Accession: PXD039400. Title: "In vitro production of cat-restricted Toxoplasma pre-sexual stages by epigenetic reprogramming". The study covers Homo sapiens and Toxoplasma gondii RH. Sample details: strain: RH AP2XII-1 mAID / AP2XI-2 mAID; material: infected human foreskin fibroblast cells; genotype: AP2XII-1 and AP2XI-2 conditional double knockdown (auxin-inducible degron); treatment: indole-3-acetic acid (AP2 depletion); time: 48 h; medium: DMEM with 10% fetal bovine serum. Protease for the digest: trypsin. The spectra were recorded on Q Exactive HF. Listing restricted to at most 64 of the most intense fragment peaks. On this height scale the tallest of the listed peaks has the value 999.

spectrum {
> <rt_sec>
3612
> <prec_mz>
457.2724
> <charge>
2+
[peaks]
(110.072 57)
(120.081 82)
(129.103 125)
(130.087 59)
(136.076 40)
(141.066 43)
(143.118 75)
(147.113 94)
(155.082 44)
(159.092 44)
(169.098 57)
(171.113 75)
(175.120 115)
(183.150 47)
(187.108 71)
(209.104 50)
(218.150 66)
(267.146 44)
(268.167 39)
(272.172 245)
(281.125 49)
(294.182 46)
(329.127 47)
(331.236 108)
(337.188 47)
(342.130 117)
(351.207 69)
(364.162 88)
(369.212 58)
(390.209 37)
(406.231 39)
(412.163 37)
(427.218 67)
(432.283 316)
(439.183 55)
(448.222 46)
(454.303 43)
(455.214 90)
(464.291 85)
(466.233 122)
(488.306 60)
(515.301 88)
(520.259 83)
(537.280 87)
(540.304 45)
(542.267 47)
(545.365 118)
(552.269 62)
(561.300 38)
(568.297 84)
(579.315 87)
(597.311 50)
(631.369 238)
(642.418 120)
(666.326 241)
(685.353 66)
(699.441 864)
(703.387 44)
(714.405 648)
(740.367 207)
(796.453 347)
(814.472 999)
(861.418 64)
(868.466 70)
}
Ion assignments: 147.113 y1 +K; 218.150 y2 +A; 331.236 y3 +L; 432.283 y4 +T; 545.365 y5 +I; 642.418 y6 +P; 699.441 y7 +G; 814.472 y8 +D; 129.103 y1-H2O; 130.087 y1-NH3; 796.453 y8-H2O; 187.108 a2; 155.082 internal-GP; 268.167 internal-GPI; 369.212 internal-GPIT
Plausible peptides:
1) VDGPITLAK | almost certain, 99%
Chemical formula: C41H72N10O13 | Calculated mass: 912.5280 Da | Error: +2.4 ppm | Explained intensity: 44% | Bonds covered: 8 of 8 | Protein: Uncharacterized protein (BN1205_053590, B9QHJ0) | Residues: 173-181 | Protein's organism: Toxoplasma gondii